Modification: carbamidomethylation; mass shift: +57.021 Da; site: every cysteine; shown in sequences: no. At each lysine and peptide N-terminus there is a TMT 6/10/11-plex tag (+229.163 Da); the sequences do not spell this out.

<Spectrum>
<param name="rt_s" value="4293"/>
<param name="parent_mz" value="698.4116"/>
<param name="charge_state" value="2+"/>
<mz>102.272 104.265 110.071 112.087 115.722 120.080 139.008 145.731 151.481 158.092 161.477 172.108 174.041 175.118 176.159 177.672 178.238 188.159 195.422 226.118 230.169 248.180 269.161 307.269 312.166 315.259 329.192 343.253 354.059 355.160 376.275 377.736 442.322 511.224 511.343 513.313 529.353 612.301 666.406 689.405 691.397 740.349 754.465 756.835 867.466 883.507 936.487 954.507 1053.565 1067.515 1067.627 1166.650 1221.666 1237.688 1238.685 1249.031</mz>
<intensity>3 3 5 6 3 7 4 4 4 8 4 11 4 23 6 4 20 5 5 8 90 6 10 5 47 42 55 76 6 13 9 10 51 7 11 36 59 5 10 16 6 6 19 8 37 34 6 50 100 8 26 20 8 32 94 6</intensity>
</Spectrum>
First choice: IVSPQEALPGR
Est. probability: 0.99
PTMs: only the fixed ones
Molecular formula: C59[13C]4H107N16[15N]O18
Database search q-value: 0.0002
Protein: peptide-methionine (S)-S-oxide reductase (MSRA, A0ABI7ZFZ3)
Position in protein: 28-38
Precursor neutral mass: 1394.809 Da
Residues the ladder does not order: P4-Q5, A7-L8, P9-G10
Identified fragments:
immonium R-NH3	112.087
y(1)-NH3	158.092
y(1)	175.118
int PQ	226.118
cleaved tag	230.169
y(3)-NH3	312.166
a(1)	315.259
y(3)	329.192
b(1)	343.253
int PQE	355.160
b(2)	442.322
b(3)-H2O	511.343
y(5)	513.313
b(3)	529.353
prec-H2O²⁺	689.405
b(5)	754.465
y(8)	867.466
b(6)	883.507
y(9)-H2O	936.487
y(9)	954.507
y(10)	1053.565
b(8)	1067.627

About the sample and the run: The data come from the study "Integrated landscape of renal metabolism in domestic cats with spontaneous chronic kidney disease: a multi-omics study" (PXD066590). The sample derives from Felis catus. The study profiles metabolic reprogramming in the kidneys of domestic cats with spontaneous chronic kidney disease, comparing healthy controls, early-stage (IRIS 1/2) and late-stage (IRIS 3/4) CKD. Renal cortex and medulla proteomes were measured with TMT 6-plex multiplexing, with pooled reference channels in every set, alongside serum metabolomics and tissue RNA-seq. Recorded for this sample: material: kidney cortex. Protease used: trypsin. The measurements were made on Orbitrap Fusion Lumos.